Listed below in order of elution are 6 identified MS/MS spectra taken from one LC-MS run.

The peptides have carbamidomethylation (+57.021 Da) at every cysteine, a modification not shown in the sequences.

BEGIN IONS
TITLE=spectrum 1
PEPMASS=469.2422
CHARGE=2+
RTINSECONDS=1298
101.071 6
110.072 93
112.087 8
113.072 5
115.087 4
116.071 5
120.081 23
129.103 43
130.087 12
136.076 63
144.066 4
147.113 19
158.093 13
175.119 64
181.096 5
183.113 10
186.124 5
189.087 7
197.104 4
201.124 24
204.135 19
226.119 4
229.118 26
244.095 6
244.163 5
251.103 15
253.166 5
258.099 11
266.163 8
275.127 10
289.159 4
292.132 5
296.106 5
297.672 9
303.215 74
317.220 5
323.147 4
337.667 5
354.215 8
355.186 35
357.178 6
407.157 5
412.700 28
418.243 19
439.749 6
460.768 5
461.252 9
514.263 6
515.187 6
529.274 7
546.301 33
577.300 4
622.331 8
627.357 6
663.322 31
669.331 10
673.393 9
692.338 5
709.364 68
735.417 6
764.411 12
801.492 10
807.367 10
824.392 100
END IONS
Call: IDYQDKR
Confidence: 0.95
Backbone bonds with an ion: 6 of 6
Interpreted peaks: 101.071 [imm(Q)], 112.087 [imm(R-NH3)], 136.076 [imm(Y)], 158.093 [y1-NH3], 175.119 [y1], 201.124 [a2], 229.118 [b2], 244.095 [int QD], 292.132 [int YQ], 303.215 [y2], 355.186 [y5²⁺], 407.157 [int DYQ], 412.700 [y6²⁺], 418.243 [y3], 529.274 [y4-NH3], 546.301 [y4], 692.338 [y5-NH3], 709.364 [y5], 807.367 [y6-NH3], 824.392 [y6]

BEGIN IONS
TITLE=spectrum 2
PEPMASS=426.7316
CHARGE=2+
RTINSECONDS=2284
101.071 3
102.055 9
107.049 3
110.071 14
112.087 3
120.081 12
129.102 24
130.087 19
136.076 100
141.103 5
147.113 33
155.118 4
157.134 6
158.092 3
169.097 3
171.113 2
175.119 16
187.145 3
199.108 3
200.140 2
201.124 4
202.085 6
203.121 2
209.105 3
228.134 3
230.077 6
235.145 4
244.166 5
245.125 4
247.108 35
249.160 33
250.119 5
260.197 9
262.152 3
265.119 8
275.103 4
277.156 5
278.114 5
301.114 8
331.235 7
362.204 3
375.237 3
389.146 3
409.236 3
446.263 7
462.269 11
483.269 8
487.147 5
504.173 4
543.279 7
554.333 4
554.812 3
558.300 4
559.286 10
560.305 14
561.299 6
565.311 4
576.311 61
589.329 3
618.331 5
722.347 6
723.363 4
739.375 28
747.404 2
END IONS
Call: LYNSLSR
Confidence: 0.99
Backbone bonds with an ion: 6 of 6
Interpreted peaks: 112.087 [imm(R-NH3)], 136.076 [imm(Y)], 158.092 [y1-NH3], 175.119 [y1], 201.124 [int SL], 202.085 [int NS], 245.125 [y2-NH3], 249.160 [a2], 250.119 [int YN-CO], 262.152 [y2], 277.156 [b2], 278.114 [int YN], 375.237 [y3], 462.269 [y4], 558.300 [y5-H2O], 559.286 [y5-NH3], 576.311 [y5], 722.347 [y6-NH3], 739.375 [y6]

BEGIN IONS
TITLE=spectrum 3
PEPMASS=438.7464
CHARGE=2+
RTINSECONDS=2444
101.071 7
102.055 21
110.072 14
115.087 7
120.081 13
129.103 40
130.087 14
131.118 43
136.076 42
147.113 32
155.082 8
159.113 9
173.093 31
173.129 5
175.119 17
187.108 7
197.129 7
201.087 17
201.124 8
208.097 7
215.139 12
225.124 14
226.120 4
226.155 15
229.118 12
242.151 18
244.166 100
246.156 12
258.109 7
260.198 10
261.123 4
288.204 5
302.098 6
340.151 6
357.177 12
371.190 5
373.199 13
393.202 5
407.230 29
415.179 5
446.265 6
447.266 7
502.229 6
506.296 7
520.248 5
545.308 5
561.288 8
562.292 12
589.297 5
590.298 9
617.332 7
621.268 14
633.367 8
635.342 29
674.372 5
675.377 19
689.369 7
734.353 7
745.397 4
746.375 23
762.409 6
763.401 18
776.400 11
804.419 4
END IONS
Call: LQEVYPK
Confidence: 0.98
Backbone bonds with an ion: 6 of 6
Interpreted peaks: 101.071 [imm(Q)], 102.055 [imm(E)], 129.103 [y1-H2O], 130.087 [y1-NH3], 136.076 [imm(Y)], 147.113 [y1], 201.124 [int EV-CO], 225.124 [b2-NH3], 226.155 [y2-H2O], 229.118 [int EV], 242.151 [b2], 244.166 [y2], 258.109 [int QE], 261.123 [int YP], 357.177 [int QEV], 371.190 [b3], 373.199 [y6-H2O²⁺], 407.230 [y3], 506.296 [y4], 617.332 [y5-H2O], 635.342 [y5], 745.397 [y6-H2O], 746.375 [y6-NH3], 763.401 [y6]

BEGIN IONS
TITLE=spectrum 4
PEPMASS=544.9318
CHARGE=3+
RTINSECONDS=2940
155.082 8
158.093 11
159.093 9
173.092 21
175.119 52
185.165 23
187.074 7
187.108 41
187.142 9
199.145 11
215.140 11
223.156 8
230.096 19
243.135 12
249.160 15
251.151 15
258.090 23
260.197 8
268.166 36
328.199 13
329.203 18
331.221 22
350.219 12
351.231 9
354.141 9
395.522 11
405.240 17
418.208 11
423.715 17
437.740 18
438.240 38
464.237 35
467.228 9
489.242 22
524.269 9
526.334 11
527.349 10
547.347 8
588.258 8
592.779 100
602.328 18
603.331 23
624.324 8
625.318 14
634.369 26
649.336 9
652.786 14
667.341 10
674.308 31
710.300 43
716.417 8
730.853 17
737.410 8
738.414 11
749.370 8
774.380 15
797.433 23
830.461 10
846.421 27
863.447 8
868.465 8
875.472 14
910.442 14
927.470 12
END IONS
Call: ATLYPCPESPADRR
Confidence: 0.90
Backbone bonds with an ion: 6 of 13
Interpreted peaks: 155.082 [b2-H2O], 158.093 [y1-NH3], 173.092 [b2], 175.119 [y1], 268.166 [b3-H2O], 331.221 [y2], 464.237 [y8²⁺], 592.779 [y10²⁺], 674.308 [y11²⁺], 730.853 [y12²⁺], 910.442 [y8-NH3], 927.470 [y8]

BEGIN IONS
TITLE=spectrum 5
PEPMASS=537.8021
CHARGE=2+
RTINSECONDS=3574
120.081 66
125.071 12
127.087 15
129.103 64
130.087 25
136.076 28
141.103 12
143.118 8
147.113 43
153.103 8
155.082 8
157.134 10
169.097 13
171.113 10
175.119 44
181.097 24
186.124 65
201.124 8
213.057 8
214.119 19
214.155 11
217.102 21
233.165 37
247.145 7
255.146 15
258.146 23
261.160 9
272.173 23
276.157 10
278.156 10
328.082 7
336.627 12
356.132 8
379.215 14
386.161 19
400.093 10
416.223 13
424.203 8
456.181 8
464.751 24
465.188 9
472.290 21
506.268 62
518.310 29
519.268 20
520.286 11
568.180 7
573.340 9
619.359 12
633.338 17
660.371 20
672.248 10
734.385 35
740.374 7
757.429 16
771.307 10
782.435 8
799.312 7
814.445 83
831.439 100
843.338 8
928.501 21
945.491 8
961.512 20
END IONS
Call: IFGPSTPTVR
Confidence: 0.98
Backbone bonds with an ion: 7 of 9
Interpreted peaks: 120.081 [imm(F)], 175.119 [y1], 233.165 [a2], 261.160 [b2], 379.215 [y7²⁺], 472.290 [y4], 573.340 [y5], 660.371 [y6], 757.429 [y7], 814.445 [y8], 961.512 [y9]

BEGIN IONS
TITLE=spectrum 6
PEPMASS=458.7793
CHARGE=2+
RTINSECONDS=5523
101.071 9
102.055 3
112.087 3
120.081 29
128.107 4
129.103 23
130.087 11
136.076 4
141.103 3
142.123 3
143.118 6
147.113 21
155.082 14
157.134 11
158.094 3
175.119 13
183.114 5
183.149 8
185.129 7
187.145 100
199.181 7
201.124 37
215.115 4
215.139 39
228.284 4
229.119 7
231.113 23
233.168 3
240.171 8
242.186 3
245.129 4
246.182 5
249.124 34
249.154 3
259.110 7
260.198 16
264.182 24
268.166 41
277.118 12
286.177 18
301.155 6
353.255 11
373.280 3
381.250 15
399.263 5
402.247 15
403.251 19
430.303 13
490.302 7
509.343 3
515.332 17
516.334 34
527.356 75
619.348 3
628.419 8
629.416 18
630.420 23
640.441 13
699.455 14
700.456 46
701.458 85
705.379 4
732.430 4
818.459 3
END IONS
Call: EFLPGILK
Confidence: 0.95
Backbone bonds with an ion: 6 of 7; Protein's organism: Bombyx mori
Interpreted peaks: 102.055 [a1], 120.081 [imm(F)], 129.103 [y1-H2O], 130.087 [y1-NH3], 147.113 [y1], 242.186 [y2-H2O], 249.124 [a2], 259.110 [b2-H2O], 260.198 [y2], 264.182 [y5²⁺], 268.166 [int LPG], 277.118 [b2], 373.280 [y3], 381.250 [int LPGI], 430.303 [y4], 527.356 [y5], 640.441 [y6]
Probably mixed in: TLAILGLGR [z=2] - 175.119 [y1], 215.139 [b2], 286.177 [b3], 399.263 [b4], 402.247 [y4], 515.332 [y5], 628.419 [y6], 699.455 [y7]

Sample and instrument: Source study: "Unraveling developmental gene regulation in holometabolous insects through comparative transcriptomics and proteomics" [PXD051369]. Species sampled: Bombyx mori. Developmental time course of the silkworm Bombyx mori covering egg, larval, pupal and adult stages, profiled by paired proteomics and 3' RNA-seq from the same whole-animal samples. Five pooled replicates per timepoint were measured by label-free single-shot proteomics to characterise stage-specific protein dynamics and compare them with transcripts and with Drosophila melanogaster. Cryo-milled whole animals lysed in LDS/DTT, short NuPAGE gel run, in-gel trypsin digestion, C18 StageTips; 50 cm C18 nanoLC, Orbitrap Exploris 480, positive mode, top-20 DDA; MaxQuant LFQ. The digesting enzyme was trypsin. MS/MS on Orbitrap Exploris 480, fragmentation by HCD.